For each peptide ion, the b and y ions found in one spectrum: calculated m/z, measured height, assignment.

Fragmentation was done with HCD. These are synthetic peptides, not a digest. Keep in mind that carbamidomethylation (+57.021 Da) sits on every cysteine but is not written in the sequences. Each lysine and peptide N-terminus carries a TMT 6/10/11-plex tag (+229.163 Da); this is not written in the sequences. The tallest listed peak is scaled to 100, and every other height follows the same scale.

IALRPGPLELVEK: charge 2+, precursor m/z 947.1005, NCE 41
* 343.254 ... 62 <b1>
* 376.276 ... 100 <y1>
* 414.291 ... 76 <b2>
* 505.318 ... 49 <y2>
* 527.375 ... 47 <b3>
* 588.869 ... 20 <b9^2+>
* 604.387 ... 26 <y3>
* 605.866 ... 4 <y9^2+>
* 645.411 ... 12 <b10^2+>
* 683.477 ... 45 <b4>
* 683.916 ... 6 <y10^2+>
* 694.945 ... 9 <b11^2+>
* 717.471 ... 24 <y4>
* 740.458 ... 3 <y11^2+>
* 759.466 ... 7 <b12^2+>
* 775.977 ... 4 <y12^2+>
* 837.551 ... 6 <b6>
* 846.513 ... 15 <y5>
* 1047.688 ... 4 <b8>
* 1056.650 ... 18 <y7>
* 1113.672 ... 11 <y8>
* 1176.730 ... 34 <b9>
* 1210.724 ... 71 <y9>
* 1289.814 ... 8 <b10>
* 1388.883 ... 7 <b11>
* 1517.925 ... 20 <b12>
* 1550.947 ... 6 <y12>

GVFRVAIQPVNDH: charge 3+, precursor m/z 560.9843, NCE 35
* 156.077 ... 100 <y1>
* 271.104 ... 24 <y2>
* 291.138 ... 2 <y5^2+>
* 345.218 ... 11 <b4^2+>
* 385.147 ... 13 <y3>
* 386.260 ... 6 <b2>
* 430.271 ... 22 <b6^2+>
* 486.813 ... 19 <b7^2+>
* 533.328 ... 8 <b3>
* 550.843 ... 87 <b8^2+>
* 581.268 ... 15 <y5>
* 599.369 ... 27 <b9^2+>
* 648.903 ... 35 <b10^2+>
* 705.925 ... 25 <b11^2+>
* 763.438 ... 94 <b12^2+>
* 972.619 ... 5 <b7>
* 1100.678 ... 10 <b8>